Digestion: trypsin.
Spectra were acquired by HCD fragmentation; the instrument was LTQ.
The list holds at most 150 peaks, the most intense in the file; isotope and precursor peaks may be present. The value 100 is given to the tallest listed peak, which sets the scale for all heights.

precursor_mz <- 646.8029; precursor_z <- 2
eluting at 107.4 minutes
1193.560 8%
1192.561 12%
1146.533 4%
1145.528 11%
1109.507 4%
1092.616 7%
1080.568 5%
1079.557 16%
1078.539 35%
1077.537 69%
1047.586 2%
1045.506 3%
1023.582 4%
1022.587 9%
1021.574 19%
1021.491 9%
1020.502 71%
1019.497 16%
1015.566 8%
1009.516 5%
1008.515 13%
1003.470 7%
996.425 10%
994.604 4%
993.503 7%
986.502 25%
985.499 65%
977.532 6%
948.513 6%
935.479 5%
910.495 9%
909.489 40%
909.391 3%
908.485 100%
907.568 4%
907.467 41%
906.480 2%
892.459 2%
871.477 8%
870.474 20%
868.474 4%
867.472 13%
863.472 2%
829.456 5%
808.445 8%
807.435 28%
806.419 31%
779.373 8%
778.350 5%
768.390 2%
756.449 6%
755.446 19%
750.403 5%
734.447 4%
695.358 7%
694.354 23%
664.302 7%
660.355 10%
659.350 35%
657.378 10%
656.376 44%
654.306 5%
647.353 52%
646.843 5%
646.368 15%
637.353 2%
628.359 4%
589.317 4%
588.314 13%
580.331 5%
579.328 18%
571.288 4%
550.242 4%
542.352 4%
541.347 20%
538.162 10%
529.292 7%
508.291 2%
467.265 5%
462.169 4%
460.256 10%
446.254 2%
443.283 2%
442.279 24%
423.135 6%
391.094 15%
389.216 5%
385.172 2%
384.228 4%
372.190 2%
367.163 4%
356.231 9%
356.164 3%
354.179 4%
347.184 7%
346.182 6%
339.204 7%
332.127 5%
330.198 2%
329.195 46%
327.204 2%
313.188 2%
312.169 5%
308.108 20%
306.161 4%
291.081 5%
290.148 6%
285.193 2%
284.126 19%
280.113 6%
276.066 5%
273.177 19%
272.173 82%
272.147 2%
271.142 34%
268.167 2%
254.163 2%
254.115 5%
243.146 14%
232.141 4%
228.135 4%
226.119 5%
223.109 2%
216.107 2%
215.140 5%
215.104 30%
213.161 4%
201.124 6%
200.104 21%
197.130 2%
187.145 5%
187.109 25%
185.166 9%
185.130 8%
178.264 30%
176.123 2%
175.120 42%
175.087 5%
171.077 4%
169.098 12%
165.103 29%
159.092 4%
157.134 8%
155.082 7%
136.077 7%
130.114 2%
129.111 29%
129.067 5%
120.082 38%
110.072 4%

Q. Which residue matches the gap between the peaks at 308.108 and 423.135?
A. The gap amounts to 115.027; the matching residue is aspartate (D) at residue mass 115.027.

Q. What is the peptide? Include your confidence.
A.
#1 FC[+57.0215]DDVDVLPGR | confident

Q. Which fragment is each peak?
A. 175.120 -> y1, 232.141 -> y2, 329.195 -> y3, 442.279 -> y4, 541.347 -> y5, 656.376 -> y6, 755.446 -> y7, 870.474 -> y8, 985.499 -> y9, 1145.528 -> y10, 308.108 -> b2, 423.135 -> b3, 538.162 -> b4, 312.169 -> y3-NH3, 280.113 -> a2, 268.167 -> LPG internal, 391.094 -> C[+57.0215]DD internal, 120.082 -> immonium F, 176.123 -> y1 isotope, 330.198 -> y3 isotope, 443.283 -> y4 isotope, 542.352 -> y5 isotope, 657.378 -> y6 isotope, 756.449 -> y7 isotope, 871.477 -> y8 isotope, 986.502 -> y9 isotope, 1146.533 -> y10 isotope
Probably mixed in: AGAAITIDAAYVR (2+, m/z 646.36): 129.067 -> b2, 200.104 -> b3, 271.142 -> b4, 384.228 -> b5, 508.291 -> y4, 579.328 -> y5, 694.354 -> y6, 807.435 -> y7, 908.485 -> y8, 1021.574 -> y9, 1092.616 -> y10